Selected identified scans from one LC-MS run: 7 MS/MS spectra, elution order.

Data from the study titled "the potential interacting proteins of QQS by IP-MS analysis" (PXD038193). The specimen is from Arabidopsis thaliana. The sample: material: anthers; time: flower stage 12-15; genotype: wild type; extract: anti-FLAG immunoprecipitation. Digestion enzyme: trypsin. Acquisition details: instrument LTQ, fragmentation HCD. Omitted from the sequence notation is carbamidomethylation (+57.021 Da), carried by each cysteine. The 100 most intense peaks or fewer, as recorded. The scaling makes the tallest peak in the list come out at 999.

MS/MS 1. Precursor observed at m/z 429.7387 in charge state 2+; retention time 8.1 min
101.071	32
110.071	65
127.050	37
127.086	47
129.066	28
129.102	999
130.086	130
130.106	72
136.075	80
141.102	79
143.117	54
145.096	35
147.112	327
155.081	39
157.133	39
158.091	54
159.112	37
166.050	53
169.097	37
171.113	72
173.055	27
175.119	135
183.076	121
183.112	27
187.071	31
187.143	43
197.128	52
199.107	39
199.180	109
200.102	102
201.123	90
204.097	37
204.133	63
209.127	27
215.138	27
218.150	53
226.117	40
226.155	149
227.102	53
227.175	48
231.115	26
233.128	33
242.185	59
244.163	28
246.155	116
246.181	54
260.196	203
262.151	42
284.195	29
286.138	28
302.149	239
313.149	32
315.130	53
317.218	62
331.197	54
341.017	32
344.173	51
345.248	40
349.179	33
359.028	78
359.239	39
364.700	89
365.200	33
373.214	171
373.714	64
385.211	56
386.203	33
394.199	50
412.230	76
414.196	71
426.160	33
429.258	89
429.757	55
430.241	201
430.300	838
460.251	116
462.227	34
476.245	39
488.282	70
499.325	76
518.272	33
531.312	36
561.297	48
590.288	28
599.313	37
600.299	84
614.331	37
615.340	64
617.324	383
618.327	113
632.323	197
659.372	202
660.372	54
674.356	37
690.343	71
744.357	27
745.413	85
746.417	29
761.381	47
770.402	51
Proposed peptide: AQGAADVVK
Match probability: 0.90
Competing matches: nothing close
Mods: none
Residues whose order the peaks leave open: A1-Q2, G3-A4, A5-D6
Peaks accounted for:
129.102 y1-H2O
147.112 y1
659.372 y7
130.086 y1-NH3
183.076 b2-NH3
200.102 b2
130.106 y1-H2O isotope
385.211 y8-H2O++
660.372 y7 isotope
246.181 y2
770.402 y8-NH3
345.248 y3
531.312 y5
101.071 Imm-Q

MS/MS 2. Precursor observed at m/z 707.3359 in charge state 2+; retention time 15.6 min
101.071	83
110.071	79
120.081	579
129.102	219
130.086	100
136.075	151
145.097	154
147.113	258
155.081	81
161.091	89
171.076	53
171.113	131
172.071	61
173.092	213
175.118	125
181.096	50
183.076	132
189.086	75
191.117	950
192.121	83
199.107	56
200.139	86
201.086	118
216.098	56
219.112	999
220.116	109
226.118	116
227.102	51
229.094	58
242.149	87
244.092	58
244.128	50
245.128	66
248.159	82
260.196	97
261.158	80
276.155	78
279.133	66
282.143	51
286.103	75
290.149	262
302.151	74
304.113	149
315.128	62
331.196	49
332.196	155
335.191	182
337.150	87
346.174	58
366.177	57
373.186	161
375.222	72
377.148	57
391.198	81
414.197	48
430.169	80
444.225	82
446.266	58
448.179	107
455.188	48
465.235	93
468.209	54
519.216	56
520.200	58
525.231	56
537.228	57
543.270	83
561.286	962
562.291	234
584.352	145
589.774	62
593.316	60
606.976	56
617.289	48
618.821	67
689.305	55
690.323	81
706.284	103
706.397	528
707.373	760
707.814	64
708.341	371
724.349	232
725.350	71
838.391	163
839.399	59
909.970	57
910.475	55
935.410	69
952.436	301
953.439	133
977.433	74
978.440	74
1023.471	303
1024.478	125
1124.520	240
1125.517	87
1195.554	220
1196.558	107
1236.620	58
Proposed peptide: AFATANNYPESTK
Match probability: 0.99
Competing matches: nothing close
Mods: none
Residues whose order the peaks leave open: A1-F2, P9-E10
Peaks accounted for:
219.112 b2
561.286 y5
191.117 a2
120.081 Imm-F
1023.471 y9
952.436 y8
290.149 b3
147.113 y1
1124.520 y10
562.291 y5 isotope
724.349 y6
1195.554 y11
129.102 y1-H2O
173.092 int. AT
335.191 y3
838.391 y7
373.186 b4-H2O
145.097 int. AT-CO
136.075 Imm-Y
953.439 y8 isotope
1024.478 y9 isotope
226.118 int. ATA-H2O
220.116 b2 isotope
1196.558 y11 isotope
130.086 y1-NH3
161.091 int. ST-CO
1125.517 y10 isotope
543.270 y5-H2O
192.121 a2 isotope
444.225 b5-H2O
248.159 y2
690.323 b7
155.081 int. AT-H2O
391.198 b4
189.086 int. ST
725.350 y6 isotope
935.410 y8-NH3
589.774 y11-NH3++
839.399 y7 isotope
229.094 int. NN
199.107 int. PE-CO
468.209 y8-NH3++
171.076 int. ST-H2O
227.102 int. PE
244.128 int. ATA

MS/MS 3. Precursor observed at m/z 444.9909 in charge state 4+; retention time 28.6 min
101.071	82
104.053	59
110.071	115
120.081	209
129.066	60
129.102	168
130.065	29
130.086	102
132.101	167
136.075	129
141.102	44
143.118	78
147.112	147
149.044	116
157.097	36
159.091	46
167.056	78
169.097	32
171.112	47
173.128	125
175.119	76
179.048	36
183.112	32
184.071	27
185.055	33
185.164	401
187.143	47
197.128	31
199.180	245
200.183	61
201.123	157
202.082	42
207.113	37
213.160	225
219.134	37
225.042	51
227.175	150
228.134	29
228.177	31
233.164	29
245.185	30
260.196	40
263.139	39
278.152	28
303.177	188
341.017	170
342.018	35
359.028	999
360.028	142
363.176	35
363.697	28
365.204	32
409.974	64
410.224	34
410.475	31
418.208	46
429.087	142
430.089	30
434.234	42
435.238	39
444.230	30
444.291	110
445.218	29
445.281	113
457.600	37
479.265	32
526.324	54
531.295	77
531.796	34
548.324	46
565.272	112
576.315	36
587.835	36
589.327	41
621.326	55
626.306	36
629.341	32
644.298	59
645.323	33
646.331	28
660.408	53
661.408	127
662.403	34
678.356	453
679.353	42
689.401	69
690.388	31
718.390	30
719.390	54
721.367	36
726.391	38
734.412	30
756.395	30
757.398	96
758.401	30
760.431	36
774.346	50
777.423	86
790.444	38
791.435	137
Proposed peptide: NDIM[+15.9949]LIHVVHGQGSIK
Match probability: 0.99
Competing matches: nothing close
Mods: oxidation on M4
Protein match: ATP synthase protein YMF19 (YMF19, P93303)
Organism: Arabidopsis thaliana
Residues whose order the peaks leave open: N1-L5, H7-V9, G11-S14
Peaks accounted for:
129.102 y1-H2O
147.112 y1
110.071 Imm-H
130.086 y1-NH3
101.071 Imm-Q
531.295 y10++
104.053 Imm-M
418.208 b7-H2O++
202.082 a2
589.327 y6
260.196 y2
726.391 y7
587.835 y11++
531.796 y10++ isotope
363.697 y7++

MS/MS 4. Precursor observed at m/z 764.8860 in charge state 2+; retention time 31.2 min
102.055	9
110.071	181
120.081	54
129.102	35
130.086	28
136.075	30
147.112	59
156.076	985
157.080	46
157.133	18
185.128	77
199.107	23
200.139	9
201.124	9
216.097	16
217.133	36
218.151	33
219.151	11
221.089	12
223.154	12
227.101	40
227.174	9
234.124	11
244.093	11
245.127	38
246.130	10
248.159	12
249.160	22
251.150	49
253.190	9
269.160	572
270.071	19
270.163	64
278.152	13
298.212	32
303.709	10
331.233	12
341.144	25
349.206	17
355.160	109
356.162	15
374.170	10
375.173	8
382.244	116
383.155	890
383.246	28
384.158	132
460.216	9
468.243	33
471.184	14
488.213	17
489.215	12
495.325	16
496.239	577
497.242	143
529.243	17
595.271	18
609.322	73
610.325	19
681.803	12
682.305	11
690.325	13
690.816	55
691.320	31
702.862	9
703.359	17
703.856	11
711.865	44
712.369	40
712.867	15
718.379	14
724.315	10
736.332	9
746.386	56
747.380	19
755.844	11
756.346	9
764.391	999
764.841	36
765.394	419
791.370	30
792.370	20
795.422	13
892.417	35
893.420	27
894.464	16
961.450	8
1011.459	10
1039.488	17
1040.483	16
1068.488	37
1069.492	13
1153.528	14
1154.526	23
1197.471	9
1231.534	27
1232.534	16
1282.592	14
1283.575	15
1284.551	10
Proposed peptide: IALYGSTVETTDMK
Match probability: 0.90
Competing matches: nothing close
Mods: none
Protein match: PITH domain-containing protein At3g04780 (At3g04780, Q9SQZ9)
Organism: Arabidopsis thaliana
Residues whose order the peaks leave open: I1-A2, S6-V8, T10-D12
Peaks accounted for:
185.128 b2
147.112 y1
1068.488 y10
129.102 y1-H2O
298.212 b3
136.075 Imm-Y
130.086 y1-NH3
1231.534 y11
157.133 a2
595.271 y5
1232.534 y11 isotope
278.152 y2
1069.492 y10 isotope
1011.459 y9
724.315 y6
102.055 Imm-E
Further peaks fit a co-eluting peptide: FPENFTGCQDLAK (2+), giving y2 218.151, b2 245.127, y3 331.233, b3 374.170, b4 488.213, b6 736.332, y7 791.370, y8 892.417, y9 1039.488, y10 1153.528

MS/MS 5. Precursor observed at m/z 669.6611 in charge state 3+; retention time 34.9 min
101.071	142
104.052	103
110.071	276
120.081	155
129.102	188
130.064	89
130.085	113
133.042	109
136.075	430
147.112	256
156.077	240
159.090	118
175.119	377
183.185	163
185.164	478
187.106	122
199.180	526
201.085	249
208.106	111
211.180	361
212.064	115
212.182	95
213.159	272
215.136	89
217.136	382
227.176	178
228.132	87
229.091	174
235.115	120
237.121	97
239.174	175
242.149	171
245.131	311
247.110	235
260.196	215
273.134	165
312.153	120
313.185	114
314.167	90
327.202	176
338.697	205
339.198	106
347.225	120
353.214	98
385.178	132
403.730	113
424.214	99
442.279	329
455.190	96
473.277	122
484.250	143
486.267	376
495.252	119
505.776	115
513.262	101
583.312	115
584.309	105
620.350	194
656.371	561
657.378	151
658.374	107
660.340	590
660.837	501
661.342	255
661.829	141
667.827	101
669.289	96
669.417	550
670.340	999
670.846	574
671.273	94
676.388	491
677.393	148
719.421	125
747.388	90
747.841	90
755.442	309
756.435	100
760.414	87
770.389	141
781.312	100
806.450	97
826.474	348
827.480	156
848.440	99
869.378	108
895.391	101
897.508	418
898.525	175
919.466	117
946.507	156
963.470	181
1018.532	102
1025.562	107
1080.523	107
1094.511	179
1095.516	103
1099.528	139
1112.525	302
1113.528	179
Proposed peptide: VINWCGCVVQDPHPAVR
Match probability: 0.99
Competing matches: nothing close
Mods: only the fixed ones
Residues whose order the peaks leave open: V1-I2, G6-V8, Q10-D11, P12-H13, P14-V16
Peaks accounted for:
676.388 y6
185.164 a2
175.119 y1
442.279 y4
110.071 Imm-H
213.159 b2
338.697 y6++
327.202 b3
677.393 y6 isotope
101.071 Imm-Q
159.090 Imm-W
919.466 y8
133.042 Imm-C(cam)
339.198 y6++ isotope
1018.532 y9
667.827 y12++
747.841 y13++

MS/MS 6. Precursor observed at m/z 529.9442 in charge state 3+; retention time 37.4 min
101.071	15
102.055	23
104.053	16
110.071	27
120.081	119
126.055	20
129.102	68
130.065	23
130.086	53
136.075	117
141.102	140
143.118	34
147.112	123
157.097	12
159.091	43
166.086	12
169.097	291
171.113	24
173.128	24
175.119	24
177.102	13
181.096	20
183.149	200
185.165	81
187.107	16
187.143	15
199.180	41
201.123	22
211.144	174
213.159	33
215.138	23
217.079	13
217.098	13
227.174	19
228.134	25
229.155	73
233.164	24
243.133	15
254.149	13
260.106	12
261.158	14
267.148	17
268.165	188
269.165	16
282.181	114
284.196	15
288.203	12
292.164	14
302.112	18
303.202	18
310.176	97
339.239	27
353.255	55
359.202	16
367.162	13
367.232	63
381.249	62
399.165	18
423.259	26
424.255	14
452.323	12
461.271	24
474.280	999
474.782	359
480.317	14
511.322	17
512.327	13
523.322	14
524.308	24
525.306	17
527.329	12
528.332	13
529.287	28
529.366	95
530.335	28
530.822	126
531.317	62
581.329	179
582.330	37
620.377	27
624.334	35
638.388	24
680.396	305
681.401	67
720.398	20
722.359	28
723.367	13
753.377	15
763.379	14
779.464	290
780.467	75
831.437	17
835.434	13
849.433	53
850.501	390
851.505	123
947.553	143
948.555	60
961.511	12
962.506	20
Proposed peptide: LIHDGWLEYGSAVK
Match probability: 0.90
Competing matches: nothing close
Mods: none
Residues whose order the peaks leave open: H3-W6, G10-V13
Peaks accounted for:
147.112 y1
136.075 Imm-Y
229.155 y2-NH3
129.102 y1-H2O
849.433 y8-NH3
130.086 y1-NH3
159.091 Imm-W
199.180 a2
624.334 y6
722.359 b6
110.071 Imm-H
461.271 y5
102.055 Imm-E
227.174 b2
753.377 y7
723.367 b6 isotope
Further peaks fit a co-eluting peptide: LPAVVGTLYK (2+), giving b2 211.144, b3 282.181, y2 310.176, b4 381.249, y3 423.259, b5 480.317, y4 524.308, y5 581.329, b7 638.388, y6 680.396, y7 779.464, y8 850.501, y9 947.553

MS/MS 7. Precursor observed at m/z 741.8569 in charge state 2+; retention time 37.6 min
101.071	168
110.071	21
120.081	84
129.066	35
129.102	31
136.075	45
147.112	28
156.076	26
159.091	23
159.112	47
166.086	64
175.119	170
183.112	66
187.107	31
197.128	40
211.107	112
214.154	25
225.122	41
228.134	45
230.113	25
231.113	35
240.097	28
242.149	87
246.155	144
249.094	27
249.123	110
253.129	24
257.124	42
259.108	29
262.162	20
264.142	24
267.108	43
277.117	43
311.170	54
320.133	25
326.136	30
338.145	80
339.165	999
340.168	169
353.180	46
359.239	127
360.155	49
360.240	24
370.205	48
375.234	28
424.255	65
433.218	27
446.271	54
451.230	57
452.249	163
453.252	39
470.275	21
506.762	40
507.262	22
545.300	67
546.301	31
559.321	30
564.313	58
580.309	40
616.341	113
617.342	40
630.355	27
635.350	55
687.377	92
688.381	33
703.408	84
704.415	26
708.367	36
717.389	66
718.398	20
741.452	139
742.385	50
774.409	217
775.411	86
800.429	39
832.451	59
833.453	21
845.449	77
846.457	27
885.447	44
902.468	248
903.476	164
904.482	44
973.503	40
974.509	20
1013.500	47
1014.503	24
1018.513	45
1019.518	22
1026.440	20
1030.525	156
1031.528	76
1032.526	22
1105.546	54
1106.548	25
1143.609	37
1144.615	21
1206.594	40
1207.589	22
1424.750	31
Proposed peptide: EFTSDAESAVASLR
Match probability: 0.99
Competing matches: nothing close
Mods: none
Residues whose order the peaks leave open: E1-F2, S8-V10, S12-L13
Peaks accounted for:
175.119 y1
452.249 y9++
249.123 a2
120.081 Imm-F
703.408 y7
832.451 y8
1105.546 y11
446.271 y4
360.155 b3-H2O
1018.513 y10
277.117 b2
1206.594 y12
259.108 b2-H2O
375.234 y3
704.415 y7 isotope
1106.548 y11 isotope
1207.589 y12 isotope
1019.518 y10 isotope
833.453 y8 isotope